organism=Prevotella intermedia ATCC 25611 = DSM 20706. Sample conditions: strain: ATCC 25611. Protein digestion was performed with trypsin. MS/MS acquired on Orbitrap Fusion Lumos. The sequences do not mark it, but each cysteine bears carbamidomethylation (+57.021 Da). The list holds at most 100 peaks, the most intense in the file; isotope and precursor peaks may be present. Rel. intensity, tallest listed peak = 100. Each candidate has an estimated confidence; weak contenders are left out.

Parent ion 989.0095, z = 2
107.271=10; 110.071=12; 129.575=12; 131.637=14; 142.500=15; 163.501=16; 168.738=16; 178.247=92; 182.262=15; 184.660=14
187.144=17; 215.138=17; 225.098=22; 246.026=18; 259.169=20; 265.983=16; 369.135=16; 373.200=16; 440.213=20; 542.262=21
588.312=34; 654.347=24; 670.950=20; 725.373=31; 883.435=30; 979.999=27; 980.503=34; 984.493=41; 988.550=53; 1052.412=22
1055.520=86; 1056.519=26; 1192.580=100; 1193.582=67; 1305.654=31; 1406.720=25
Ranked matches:
- LTLDGATIHATSAHGLENR [near certain]
Mods: none
Chemical formula: C83H137N27O29
Share of listed intensity explained: 57%
Cleavages seen: 9 of 18
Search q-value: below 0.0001
Observed mass: 1976.004 Da
Assigned peaks: 110.071 = Imm-H, 187.144 = a2, 215.138 = b2, 588.312 = y5, 654.347 = b7-H2O, 725.373 = y6, 883.435 = y8, 979.999 = parent-H2O++, 980.503 = parent-H2O++ M+1, 984.493 = y9, 1055.520 = y10, 1056.519 = y10 M+1, 1192.580 = y11, 1193.582 = y11 M+1, 1305.654 = y12, 1406.720 = y13